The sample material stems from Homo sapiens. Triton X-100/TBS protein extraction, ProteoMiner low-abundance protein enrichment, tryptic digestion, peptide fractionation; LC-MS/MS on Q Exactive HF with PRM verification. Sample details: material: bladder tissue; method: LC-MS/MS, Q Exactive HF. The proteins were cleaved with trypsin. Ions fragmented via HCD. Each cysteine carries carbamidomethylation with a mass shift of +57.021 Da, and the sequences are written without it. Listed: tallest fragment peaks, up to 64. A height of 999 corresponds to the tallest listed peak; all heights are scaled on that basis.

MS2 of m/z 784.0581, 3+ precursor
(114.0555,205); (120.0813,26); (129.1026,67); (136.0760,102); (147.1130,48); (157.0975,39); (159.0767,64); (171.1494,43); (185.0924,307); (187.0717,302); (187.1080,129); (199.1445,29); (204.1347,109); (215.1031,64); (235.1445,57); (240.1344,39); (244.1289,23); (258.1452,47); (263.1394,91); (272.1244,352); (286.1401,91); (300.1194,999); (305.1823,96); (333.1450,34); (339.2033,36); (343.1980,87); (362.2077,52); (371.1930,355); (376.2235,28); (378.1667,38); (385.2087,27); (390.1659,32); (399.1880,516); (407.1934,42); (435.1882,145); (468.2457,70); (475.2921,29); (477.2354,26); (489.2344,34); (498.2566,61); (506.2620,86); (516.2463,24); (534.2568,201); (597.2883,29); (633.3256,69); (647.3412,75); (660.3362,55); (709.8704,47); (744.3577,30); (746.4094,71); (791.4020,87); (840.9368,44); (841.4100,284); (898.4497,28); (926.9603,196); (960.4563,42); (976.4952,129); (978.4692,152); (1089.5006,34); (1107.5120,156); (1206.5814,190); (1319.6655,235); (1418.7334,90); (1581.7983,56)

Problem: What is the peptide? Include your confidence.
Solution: [Acetyl]-AADVVGDVYVLVEHPFEYTGK [confident, 99%]

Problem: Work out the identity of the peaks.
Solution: 147.1130 -> y1; 204.1347 -> y2; 305.1823 -> y3; 468.2457 -> y4; 597.2883 -> y5; 744.3577 -> y6; 841.4100 -> y7; 978.4692 -> y8; 1107.5120 -> y9; 1206.5814 -> y10; 1319.6655 -> y11; 660.3362 -> y11++; 1418.7334 -> y12; 709.8704 -> y12++; 1581.7983 -> y13; 791.4020 -> y13++; 840.9368 -> y14++; 898.4497 -> y15++; 926.9603 -> y16++; 976.4952 -> y17++; 114.0555 -> b1; 185.0924 -> b2; 300.1194 -> b3; 399.1880 -> b4; 498.2566 -> b5; 129.1026 -> y1-H2O; 187.1080 -> y2-NH3; 960.4563 -> y8-H2O; 1089.5006 -> y9-H2O; 157.0975 -> a2; 272.1244 -> a3; 371.1930 -> a4; 159.0767 -> TG internal; 171.1494 -> VV-CO internal; 187.0717 -> AD internal; 199.1445 -> VV internal; 215.1031 -> DV internal; 235.1445 -> VY-CO internal; 263.1394 -> VY internal; 286.1401 -> ADV internal; 362.2077 -> VYV internal; 376.2235 -> YVL internal; 378.1667 -> DVY internal; 385.2087 -> ADVV internal; 435.1882 -> GDVY internal; 475.2921 -> VYVL internal; 477.2354 -> DVYV internal; 120.0813 -> imm F; 136.0760 -> imm Y